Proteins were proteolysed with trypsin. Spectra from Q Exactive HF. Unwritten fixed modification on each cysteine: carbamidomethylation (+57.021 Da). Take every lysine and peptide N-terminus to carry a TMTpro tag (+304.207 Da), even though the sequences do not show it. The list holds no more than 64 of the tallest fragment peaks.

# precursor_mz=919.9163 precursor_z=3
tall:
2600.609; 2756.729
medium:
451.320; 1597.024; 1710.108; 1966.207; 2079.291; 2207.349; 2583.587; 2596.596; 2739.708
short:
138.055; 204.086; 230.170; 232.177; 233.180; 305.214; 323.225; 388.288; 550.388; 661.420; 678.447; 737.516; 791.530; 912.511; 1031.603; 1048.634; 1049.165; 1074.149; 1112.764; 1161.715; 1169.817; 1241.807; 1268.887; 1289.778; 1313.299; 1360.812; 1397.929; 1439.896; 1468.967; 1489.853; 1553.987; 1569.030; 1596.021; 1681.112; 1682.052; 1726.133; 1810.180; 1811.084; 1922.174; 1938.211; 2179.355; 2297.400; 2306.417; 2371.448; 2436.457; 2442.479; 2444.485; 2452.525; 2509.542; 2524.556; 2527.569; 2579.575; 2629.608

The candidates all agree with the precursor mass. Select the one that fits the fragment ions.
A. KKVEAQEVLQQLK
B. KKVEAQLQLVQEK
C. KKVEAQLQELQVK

It's C: KKVEAQLQELQVK. Tally of matched b and y ions: 12 for A, 13 for B and 16 for C.

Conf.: high
Ion assignments: [(305.214, "intact tag"), (451.320, "y1"), (550.388, "y2"), (661.420, "y3-NH3"), (678.447, "y3"), (737.516, "b1"), (791.530, "y4"), (1031.603, "y6-NH3"), (1048.634, "y6"), (1161.715, "y7"), (1169.817, "b2"), (1268.887, "b3"), (1289.778, "y8"), (1360.812, "y9"), (1397.929, "b4"), (1468.967, "b5"), (1489.853, "y10"), (1569.030, "a6"), (1597.024, "b6"), (1710.108, "b7")]